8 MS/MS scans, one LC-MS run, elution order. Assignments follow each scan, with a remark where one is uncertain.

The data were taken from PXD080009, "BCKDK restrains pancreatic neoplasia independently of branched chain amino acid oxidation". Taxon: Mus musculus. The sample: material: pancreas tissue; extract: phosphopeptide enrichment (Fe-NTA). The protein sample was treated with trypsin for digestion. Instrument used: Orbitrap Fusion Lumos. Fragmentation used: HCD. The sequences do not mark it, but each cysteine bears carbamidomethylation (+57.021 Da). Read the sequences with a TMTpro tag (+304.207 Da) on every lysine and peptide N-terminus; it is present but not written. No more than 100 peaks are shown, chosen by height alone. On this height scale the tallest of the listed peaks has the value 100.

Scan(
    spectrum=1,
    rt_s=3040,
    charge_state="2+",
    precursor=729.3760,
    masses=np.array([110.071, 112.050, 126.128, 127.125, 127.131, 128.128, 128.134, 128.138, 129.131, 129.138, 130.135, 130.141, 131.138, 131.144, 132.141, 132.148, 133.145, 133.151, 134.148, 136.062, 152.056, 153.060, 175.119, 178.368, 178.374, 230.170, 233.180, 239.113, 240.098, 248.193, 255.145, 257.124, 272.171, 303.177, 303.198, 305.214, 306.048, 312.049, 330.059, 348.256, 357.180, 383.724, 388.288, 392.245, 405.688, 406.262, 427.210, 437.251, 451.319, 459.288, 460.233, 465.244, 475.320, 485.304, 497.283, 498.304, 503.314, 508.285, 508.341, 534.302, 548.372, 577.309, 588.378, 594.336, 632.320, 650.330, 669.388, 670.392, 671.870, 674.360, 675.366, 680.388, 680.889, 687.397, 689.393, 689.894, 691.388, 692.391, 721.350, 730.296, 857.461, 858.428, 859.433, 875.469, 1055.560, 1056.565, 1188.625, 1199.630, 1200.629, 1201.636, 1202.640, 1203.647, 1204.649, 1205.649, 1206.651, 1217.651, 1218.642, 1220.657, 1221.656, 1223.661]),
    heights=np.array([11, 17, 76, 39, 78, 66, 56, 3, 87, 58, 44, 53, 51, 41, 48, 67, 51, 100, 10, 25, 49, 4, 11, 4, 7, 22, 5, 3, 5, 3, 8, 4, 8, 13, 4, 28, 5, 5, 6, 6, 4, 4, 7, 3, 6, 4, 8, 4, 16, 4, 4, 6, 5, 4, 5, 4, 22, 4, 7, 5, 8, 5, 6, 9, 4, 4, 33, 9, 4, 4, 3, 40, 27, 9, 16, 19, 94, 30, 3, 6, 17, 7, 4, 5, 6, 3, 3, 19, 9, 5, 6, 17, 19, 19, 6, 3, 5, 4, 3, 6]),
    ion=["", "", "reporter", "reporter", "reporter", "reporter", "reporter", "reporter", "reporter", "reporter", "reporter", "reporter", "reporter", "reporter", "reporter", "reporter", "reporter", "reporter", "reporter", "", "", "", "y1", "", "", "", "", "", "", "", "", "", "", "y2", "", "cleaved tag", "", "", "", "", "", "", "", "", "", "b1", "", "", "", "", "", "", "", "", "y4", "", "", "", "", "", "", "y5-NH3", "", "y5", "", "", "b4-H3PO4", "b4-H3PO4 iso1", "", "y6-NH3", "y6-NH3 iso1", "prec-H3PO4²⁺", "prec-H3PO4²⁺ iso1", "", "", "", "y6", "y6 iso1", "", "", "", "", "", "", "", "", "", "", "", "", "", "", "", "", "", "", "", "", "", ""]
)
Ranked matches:
  TS[+79.9663]PPPPPPQR (70%)
  TPS[+79.9663]PPPPPQR (25%)
Precursor neutral mass: 1456.737 Da

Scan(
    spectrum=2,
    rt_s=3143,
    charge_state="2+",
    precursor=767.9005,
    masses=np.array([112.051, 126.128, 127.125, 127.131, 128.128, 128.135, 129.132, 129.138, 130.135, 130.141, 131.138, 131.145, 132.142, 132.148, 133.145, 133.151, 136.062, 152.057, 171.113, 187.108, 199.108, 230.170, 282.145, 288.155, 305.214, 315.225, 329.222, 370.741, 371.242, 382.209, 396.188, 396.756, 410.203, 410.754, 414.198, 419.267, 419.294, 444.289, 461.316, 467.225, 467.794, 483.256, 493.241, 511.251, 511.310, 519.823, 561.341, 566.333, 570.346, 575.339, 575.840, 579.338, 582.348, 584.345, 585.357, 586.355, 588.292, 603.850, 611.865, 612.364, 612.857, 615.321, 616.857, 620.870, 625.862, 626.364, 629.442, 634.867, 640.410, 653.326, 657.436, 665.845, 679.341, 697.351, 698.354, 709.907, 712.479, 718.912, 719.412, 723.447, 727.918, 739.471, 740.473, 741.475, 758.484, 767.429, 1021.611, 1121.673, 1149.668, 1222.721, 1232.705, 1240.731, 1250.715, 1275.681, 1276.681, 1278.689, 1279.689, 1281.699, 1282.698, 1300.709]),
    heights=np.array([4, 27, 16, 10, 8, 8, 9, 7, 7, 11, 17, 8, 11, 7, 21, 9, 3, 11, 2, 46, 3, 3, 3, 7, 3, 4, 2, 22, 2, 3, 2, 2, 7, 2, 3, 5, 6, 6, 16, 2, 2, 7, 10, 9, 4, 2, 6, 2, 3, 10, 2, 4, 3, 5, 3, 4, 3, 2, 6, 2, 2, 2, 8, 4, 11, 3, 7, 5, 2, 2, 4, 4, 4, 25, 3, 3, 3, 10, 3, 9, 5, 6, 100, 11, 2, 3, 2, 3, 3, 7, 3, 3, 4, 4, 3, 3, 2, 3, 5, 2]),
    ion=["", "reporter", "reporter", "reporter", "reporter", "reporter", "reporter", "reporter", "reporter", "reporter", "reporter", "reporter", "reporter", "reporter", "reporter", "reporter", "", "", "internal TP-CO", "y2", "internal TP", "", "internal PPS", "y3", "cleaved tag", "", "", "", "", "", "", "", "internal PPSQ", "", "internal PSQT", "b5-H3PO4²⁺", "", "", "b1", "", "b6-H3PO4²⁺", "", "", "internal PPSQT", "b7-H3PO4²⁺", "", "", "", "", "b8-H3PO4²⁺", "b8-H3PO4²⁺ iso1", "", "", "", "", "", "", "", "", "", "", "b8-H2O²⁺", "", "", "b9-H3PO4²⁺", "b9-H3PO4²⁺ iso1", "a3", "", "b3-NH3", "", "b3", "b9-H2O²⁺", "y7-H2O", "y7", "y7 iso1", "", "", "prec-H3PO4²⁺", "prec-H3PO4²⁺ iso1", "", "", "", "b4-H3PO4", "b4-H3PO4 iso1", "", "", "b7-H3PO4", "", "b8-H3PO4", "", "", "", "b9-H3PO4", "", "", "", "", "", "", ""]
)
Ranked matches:
  RPVT[+79.9663]PPSQTPA (99%)
Elemental formula: C58[13C]7H109N16[15N]2O22P | Calculated mass: 1533.7877 Da | Organism: Mus musculus | Precursor neutral mass: 1533.786 Da | Termini: one end was not made by the enzyme | Order not shown by the fragments: P2-V3, P5-Q8, P10-A11

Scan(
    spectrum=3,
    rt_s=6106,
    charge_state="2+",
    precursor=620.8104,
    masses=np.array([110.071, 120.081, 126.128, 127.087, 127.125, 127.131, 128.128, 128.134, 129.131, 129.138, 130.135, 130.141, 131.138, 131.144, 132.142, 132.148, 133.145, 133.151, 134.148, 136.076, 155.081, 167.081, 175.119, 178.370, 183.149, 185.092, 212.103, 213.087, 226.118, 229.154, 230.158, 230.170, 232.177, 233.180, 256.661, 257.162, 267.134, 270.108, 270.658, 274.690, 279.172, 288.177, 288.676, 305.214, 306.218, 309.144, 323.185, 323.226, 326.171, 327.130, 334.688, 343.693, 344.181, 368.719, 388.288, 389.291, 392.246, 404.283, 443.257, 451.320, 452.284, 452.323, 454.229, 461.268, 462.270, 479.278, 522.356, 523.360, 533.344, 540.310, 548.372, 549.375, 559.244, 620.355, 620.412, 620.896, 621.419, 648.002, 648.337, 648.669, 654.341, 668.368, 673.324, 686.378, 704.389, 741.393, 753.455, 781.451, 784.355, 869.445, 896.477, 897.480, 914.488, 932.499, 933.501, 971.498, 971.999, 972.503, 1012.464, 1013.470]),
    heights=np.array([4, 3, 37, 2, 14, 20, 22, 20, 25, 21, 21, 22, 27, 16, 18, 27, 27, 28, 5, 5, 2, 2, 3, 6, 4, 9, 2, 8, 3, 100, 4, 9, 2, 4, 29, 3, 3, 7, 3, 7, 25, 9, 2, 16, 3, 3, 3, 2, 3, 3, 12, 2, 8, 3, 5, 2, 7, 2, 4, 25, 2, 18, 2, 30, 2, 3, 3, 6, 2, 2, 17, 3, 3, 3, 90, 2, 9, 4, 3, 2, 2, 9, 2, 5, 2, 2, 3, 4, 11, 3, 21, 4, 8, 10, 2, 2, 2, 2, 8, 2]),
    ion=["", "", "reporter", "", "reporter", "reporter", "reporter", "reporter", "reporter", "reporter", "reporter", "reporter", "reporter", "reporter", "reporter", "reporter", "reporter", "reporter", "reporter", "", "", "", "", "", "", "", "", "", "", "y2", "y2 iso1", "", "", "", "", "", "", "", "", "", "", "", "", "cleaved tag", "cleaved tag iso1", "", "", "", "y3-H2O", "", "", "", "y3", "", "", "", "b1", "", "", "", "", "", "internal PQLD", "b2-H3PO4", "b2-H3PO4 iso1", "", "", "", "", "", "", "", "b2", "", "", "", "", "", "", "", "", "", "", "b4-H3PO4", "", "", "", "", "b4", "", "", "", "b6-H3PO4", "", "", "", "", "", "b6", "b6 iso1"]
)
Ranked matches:
  SS[+79.9663]PQLDPL (98%)
Elemental formula: C45[13C]7H87N10[15N]2O20P | Calculated mass: 1239.6073 Da | Organism: Mus musculus | Precursor neutral mass: 1239.606 Da | Termini: one end was not made by the enzyme | Order not shown by the fragments: P3-Q4, P7-L8

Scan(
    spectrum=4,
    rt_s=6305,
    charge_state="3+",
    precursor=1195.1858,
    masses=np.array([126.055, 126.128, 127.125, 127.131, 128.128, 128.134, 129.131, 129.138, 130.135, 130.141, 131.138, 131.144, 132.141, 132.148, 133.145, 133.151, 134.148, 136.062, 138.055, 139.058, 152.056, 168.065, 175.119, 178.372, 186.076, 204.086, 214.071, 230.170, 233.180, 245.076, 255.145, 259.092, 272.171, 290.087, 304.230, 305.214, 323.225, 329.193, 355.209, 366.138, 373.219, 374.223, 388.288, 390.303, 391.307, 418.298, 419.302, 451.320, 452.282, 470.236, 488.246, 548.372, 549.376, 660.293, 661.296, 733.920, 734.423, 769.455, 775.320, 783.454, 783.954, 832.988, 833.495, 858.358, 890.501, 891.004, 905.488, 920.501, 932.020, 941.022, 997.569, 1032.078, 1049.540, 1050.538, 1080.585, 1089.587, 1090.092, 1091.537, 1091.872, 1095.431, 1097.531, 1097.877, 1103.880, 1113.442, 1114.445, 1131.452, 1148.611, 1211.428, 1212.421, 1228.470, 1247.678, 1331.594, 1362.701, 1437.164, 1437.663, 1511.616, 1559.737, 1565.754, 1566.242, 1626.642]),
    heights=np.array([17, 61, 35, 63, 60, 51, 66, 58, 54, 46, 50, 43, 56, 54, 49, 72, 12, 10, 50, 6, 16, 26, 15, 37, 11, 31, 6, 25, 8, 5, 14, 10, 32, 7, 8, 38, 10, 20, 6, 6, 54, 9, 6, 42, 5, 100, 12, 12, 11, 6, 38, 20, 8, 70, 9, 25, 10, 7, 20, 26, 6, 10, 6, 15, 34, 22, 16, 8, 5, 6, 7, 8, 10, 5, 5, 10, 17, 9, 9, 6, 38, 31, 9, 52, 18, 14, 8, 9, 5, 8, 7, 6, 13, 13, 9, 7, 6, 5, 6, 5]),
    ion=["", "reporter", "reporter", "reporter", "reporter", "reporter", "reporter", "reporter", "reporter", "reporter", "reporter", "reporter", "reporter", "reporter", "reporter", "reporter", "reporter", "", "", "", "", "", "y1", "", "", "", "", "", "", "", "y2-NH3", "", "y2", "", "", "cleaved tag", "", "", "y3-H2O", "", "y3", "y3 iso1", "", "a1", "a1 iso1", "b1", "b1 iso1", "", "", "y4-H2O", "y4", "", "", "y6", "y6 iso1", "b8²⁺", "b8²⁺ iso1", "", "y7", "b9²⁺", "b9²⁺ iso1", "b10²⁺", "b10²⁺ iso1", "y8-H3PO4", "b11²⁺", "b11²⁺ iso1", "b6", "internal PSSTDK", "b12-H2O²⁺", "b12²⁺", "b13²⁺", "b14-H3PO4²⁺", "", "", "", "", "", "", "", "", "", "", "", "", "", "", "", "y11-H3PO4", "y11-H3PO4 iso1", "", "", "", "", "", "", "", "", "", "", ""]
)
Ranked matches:
  LPSSTDKEVVDTLS[+79.9663]NGS[+79.9663]ET[+79.9663]DGDDTPR (75%)
  LPSSTDKEVVDT[+79.9663]LS[+79.9663]NGSET[+79.9663]DGDDTPR (15%)
  LPSSTDKEVVDT[+79.9663]LSNGS[+79.9663]ET[+79.9663]DGDDTPR (5%)
Organism: Mus musculus | Precursor neutral mass: 3582.536 Da

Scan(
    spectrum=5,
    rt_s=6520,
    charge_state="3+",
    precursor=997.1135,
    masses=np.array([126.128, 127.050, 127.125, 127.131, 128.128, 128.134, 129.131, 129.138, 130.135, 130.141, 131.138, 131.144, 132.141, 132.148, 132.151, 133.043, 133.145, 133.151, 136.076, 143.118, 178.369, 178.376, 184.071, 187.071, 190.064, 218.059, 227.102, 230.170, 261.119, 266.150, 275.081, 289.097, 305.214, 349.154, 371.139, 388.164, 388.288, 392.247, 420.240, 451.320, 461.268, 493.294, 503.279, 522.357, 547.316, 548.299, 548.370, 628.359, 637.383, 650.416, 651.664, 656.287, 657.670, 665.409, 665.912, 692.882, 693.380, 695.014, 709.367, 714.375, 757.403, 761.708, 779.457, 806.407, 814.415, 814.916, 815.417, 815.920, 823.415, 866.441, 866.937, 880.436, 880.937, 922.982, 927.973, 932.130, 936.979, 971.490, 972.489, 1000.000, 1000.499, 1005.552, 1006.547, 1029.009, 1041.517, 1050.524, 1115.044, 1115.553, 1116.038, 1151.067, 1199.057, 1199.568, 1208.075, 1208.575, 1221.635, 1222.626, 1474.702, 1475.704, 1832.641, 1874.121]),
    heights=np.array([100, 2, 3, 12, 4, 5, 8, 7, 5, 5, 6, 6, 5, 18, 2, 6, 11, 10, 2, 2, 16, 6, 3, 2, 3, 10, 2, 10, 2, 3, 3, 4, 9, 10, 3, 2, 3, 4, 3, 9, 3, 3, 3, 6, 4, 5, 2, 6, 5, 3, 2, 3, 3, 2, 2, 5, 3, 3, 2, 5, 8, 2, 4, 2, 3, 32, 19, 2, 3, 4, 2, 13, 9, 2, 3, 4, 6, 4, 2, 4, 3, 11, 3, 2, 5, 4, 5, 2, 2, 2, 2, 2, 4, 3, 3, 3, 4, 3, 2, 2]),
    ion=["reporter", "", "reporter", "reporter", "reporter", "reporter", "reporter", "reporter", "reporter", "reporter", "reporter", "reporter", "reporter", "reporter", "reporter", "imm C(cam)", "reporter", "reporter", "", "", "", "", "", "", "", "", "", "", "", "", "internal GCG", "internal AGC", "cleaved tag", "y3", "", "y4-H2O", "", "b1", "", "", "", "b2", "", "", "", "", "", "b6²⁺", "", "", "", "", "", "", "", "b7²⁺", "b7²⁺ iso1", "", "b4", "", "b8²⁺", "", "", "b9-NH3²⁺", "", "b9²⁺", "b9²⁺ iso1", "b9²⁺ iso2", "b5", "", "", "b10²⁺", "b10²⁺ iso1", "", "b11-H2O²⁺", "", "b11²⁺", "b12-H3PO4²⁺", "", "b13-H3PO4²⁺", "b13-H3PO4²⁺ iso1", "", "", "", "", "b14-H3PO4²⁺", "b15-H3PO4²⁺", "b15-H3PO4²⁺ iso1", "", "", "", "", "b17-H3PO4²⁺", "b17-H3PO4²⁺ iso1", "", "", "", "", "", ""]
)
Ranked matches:
  STSENKEEDMLS[+79.9663]GTEADAGCGL (98%)
Elemental formula: C105[13C]14H196N27[15N]4O51PS2 | Calculated mass: 2988.3227 Da | Organism: Mus musculus | Precursor neutral mass: 2988.319 Da | Termini: one end was not made by the enzyme | Order not shown by the fragments: S3-E4, S12-G19, C20-L22

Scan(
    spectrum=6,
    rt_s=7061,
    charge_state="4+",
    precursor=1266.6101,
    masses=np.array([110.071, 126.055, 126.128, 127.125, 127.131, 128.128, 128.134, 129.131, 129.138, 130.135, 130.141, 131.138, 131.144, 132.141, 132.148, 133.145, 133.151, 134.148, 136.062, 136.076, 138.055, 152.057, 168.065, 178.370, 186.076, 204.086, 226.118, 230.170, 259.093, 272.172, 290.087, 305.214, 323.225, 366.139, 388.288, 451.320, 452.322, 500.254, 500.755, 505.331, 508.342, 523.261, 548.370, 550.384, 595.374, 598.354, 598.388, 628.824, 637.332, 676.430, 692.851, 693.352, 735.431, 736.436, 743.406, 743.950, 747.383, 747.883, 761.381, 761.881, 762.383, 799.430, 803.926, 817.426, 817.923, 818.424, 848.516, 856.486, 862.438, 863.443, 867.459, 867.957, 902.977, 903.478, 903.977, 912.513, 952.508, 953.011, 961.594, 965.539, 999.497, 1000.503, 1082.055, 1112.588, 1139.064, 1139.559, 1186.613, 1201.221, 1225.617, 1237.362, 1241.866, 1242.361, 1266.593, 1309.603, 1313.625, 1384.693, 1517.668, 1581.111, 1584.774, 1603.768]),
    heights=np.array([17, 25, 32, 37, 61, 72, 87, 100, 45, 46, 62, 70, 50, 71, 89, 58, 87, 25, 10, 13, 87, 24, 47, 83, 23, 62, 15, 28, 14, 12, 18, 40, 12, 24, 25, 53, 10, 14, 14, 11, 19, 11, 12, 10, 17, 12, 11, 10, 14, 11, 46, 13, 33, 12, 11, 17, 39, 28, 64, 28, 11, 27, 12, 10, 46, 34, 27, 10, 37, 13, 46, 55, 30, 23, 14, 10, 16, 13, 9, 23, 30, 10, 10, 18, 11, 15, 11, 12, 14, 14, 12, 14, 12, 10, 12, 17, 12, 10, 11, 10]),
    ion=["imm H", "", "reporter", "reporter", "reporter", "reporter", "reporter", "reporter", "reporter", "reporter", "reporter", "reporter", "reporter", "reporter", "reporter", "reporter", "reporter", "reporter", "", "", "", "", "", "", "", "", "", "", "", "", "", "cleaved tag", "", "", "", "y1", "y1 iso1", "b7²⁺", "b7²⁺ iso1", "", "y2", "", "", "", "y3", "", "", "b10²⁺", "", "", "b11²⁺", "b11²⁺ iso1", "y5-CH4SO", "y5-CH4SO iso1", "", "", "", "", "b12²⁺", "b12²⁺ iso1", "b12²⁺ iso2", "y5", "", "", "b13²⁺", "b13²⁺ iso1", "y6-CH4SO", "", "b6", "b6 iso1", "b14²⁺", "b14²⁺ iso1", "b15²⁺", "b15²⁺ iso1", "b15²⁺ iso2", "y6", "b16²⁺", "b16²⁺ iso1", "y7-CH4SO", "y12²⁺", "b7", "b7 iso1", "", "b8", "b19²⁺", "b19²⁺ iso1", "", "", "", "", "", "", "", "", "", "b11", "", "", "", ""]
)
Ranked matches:
  CGSGPVHISGQHLVAVEEDAES[+79.9663]EDEDEEDVKLLGM[+15.9949]SGK with an M+2 precursor (90%)
Elemental formula: C191[13C]21H342N49[15N]6O80PS2 | Calculated mass: 5060.4090 Da | Organism: Mus musculus | Precursor neutral mass: 5062.411 Da (M+2 peak) | Order not shown by the fragments: C1-V6, S9-G10, E17-D19, A20-D26, E27-L32, G34-M35

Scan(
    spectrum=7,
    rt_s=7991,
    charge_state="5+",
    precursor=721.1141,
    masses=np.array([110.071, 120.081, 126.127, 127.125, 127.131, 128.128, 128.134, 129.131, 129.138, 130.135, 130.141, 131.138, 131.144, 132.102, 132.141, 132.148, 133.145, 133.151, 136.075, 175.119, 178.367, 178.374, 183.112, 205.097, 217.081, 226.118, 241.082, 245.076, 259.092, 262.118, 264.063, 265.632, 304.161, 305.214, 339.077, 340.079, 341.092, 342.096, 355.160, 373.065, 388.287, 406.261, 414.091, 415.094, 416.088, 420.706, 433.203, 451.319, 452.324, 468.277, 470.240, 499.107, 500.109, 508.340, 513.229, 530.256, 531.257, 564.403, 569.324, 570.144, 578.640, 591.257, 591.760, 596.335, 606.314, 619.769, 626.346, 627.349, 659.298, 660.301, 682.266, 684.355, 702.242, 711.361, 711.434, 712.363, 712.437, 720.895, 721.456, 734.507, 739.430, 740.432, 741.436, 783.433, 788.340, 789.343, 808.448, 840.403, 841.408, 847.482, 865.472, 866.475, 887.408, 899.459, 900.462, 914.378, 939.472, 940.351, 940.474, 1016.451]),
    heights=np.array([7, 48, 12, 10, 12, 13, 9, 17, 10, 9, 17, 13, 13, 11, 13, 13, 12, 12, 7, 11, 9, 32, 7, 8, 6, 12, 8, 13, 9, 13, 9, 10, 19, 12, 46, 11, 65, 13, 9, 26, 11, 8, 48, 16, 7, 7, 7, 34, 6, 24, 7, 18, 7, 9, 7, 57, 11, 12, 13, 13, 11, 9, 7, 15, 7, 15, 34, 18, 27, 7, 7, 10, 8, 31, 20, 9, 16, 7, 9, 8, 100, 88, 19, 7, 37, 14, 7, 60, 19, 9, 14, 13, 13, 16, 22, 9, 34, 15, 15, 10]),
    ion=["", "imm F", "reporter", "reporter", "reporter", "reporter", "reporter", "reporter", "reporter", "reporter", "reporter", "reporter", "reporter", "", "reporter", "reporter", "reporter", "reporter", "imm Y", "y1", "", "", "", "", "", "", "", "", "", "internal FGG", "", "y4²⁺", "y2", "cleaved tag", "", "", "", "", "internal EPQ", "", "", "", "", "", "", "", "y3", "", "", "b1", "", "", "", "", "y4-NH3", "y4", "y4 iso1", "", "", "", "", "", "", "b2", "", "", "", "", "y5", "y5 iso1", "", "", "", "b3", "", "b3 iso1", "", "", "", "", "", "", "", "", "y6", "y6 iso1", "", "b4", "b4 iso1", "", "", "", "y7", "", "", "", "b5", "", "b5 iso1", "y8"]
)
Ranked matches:
  YQDEVFGGFVTEPQEES[+79.9663]EEEVEEPEER with an M+1 precursor (90%)
  YQDEVFGGFVT[+79.9663]EPQEESEEEVEEPEER with an M+1 precursor (10%)
Elemental formula: C146[13C]7H224N33[15N]2O63P | Calculated mass: 3599.5313 Da | Organism: Mus musculus | Precursor neutral mass: 3600.534 Da (M+1 peak) | Order not shown by the fragments: F6-E19

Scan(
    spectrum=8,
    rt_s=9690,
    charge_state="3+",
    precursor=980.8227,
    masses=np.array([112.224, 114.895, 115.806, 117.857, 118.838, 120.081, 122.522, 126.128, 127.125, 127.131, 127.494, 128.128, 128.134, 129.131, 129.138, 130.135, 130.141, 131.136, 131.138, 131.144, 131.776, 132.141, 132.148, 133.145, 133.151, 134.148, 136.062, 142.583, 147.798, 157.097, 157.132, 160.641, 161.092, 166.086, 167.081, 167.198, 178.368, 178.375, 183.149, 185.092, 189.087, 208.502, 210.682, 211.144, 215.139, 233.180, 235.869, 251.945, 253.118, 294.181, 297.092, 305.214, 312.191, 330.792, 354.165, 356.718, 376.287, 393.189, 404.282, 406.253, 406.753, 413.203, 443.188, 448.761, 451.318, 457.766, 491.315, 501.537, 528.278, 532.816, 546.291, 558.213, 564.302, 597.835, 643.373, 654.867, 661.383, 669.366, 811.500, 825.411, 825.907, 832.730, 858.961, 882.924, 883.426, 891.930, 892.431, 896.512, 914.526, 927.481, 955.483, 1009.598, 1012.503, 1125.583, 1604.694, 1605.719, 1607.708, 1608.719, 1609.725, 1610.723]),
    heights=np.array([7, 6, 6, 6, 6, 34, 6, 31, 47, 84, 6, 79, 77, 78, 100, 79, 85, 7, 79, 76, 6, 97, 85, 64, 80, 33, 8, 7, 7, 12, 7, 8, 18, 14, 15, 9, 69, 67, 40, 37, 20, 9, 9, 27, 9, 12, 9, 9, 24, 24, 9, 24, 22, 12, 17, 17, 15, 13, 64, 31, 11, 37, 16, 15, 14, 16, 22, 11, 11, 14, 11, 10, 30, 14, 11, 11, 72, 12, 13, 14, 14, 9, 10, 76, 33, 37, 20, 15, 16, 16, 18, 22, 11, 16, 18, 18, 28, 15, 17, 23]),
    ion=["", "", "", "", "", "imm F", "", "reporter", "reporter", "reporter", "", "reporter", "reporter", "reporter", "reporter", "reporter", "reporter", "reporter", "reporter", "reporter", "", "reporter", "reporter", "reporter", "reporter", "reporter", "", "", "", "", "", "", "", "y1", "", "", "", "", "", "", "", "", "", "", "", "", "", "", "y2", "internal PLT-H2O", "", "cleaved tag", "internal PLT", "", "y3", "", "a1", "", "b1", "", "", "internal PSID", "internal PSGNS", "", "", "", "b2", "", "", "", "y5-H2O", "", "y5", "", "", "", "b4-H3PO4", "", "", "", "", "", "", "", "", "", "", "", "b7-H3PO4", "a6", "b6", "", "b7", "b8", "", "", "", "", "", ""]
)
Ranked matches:
  VSTS[+79.9663]PVGLPSIDPSGNSPSAAAPLTSF (85%)
  VST[+79.9663]SPVGLPSIDPSGNSPSAAAPLTSF (5%)
Elemental formula: C120[13C]7H204N29[15N]2O46P | Calculated mass: 2939.4490 Da | Precursor neutral mass: 2939.446 Da | Termini: one end was not made by the enzyme | Order not shown by the fragments: T3-V6, P9-A22, P23-L24